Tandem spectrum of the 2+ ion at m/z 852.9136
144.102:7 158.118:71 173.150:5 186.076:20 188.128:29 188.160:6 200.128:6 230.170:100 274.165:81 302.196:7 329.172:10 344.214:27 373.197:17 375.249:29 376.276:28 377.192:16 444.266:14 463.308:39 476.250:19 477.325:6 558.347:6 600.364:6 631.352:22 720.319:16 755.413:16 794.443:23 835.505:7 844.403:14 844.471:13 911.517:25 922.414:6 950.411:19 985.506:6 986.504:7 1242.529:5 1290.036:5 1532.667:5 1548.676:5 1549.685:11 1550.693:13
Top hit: (+229.16)-NC(+57.02)SETQ(+0.98)YESK(+229.16)
Chance of being right: 98%
Chemical formula: C65[13C]8H115N15[15N]2O27S
Monoisotopic mass: 1703.8078 Da
Precursor mass error: +2.8 ppm
Taxon: Mus musculus
Order not fixed by the main ion series: C2-E4, T5-Q6, Y7-E8
Interpreted peaks: whole tag = 230.170, b1+ = 344.214, y1+ = 376.276, y2+ = 463.308, a2+ = 476.250, b4+ = 720.319, y4+ = 755.413, p-NH3++ = 844.403, a6+ = 922.414, b6+ = 950.411, y6+ = 985.506, y6+ isotope = 986.504

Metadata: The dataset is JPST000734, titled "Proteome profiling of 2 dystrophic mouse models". The sample was sourced from Mus musculus. The sample: strain: C57BL/6 background; material: tibialis anterior muscle; health: mixed: healthy and Duchenne muscular dystrophy models; time: 16 weeks of age; multiplexed genotypes: wild type, mdx, mdx52 (3 mice each); fraction: IEF fraction 38. Proteolysis: trypsin. Recorded with HCD fragmentation (instrument: Q Exactive).